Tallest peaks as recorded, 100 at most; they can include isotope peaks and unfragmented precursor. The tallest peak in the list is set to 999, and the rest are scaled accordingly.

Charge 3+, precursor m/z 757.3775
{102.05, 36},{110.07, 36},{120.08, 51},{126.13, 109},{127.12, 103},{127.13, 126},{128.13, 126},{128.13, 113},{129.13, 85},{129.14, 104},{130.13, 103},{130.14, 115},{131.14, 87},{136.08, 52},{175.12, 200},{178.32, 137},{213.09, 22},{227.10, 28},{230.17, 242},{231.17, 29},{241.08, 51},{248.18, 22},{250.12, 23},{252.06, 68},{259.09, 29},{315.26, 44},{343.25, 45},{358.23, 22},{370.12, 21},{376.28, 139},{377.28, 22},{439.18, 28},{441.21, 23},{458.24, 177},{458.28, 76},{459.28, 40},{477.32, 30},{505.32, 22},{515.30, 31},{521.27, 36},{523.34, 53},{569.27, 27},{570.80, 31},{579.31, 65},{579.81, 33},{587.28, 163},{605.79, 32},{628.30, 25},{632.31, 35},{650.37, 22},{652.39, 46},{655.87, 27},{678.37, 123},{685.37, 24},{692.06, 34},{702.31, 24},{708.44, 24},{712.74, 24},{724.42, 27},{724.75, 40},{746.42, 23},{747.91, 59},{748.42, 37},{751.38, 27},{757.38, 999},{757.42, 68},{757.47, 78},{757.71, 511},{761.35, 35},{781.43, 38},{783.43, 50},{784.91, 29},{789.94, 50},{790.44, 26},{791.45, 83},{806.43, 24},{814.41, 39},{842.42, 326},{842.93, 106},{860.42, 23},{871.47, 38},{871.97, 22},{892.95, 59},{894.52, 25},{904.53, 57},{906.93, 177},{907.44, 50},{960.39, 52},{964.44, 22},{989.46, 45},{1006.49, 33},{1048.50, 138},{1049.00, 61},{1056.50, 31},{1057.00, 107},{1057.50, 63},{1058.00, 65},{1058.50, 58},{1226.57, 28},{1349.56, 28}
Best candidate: [+229.1629]-IDGYIISYREEDQ[+0.9840]PADR - 0.99
Modifications: a TMT 6/10/11-plex tag on the N-terminus and deamidation on Q13; Molecular formula: C96[13C]4H153N24[15N]O35; Matched intensity: 66%; Protein match: Titin (Ttn, A2ASS6); Measured neutral mass: 2269.111 Da; Order not shown by the fragments: S7-R9, P14-D16
Interpreted peaks: 102.05: imm(E); 126.13: reporter; 127.12: reporter; 127.13: reporter; 128.13: reporter; 128.13: reporter; 129.13: reporter; 129.14: reporter; 130.13: reporter; 130.14: reporter; 131.14: reporter; 136.08: imm(Y); 175.12: y1; 227.10: internal-Q[+0.9840]P; 230.17: whole tag; 231.17: whole tag M+1; 241.08: internal-EE-H2O; 259.09: internal-EE; 315.26: a1; 343.25: b1; 441.21: y4-NH3; 458.24: y4; 458.28: b2; 515.30: b3; 569.27: y5-H2O; 587.28: y5; 650.37: a4; 655.87: b9^2; 678.37: b4; 702.31: y6; 751.38: parent-H2O^3; 757.38: parent^3; 757.71: parent^3 M+1; 784.91: b11^2; 791.45: b5; 842.42: b12^2; 842.93: b12^2 M+1; 904.53: b6; 960.39: y8; 964.44: y16^2; 1048.50: b16^2; 1049.00: b16^2 M+1; 1349.56: y11-NH3

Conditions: The biological source of the sample is Mus musculus. Conditions of this sample: strain: C57BL/6J; material: quadriceps muscle; extract: TiO2 phosphopeptide enrichment (acetyl-lysine flow-through); sex: male; mixed groups: young, aged, aged + Corylin, pooled reference. The protease used was trypsin. The measurements were made on Orbitrap Fusion Lumos.